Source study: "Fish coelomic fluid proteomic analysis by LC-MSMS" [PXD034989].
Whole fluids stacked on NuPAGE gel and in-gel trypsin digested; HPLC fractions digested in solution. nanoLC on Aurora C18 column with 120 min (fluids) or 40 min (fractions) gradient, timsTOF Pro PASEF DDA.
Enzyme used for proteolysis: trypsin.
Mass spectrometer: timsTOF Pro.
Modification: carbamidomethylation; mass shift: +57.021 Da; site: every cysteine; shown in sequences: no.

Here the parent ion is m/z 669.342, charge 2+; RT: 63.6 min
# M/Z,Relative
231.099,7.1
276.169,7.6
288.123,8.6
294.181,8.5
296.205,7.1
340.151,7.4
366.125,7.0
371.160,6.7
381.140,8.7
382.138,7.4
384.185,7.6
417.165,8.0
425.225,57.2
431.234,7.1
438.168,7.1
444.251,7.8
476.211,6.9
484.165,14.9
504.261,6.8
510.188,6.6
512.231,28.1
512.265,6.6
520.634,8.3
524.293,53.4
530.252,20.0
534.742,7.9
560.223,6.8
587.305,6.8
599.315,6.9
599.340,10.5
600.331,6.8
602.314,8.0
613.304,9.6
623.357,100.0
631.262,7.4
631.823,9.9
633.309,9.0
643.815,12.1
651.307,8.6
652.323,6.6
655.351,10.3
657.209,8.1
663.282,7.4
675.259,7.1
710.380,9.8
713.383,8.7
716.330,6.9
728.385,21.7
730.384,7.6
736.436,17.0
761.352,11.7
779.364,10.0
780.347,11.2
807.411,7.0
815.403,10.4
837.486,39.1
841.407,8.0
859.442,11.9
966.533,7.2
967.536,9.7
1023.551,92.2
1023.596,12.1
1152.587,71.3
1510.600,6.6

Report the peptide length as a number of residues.
The peptide has 12 residues.

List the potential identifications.
GQEGETIVVMFK (confidence 99%)

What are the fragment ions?
- ET internal, 231.099
- y2-H2O, 276.169
- y2, 294.181
- y3, 425.225
- b5-NH3, 484.165
- y4, 524.293
- y5, 623.357
- y11-H2O^2+, 631.823
- y6, 736.436
- y7, 837.486
- y8, 966.533
- y9, 1023.551
- y10, 1152.587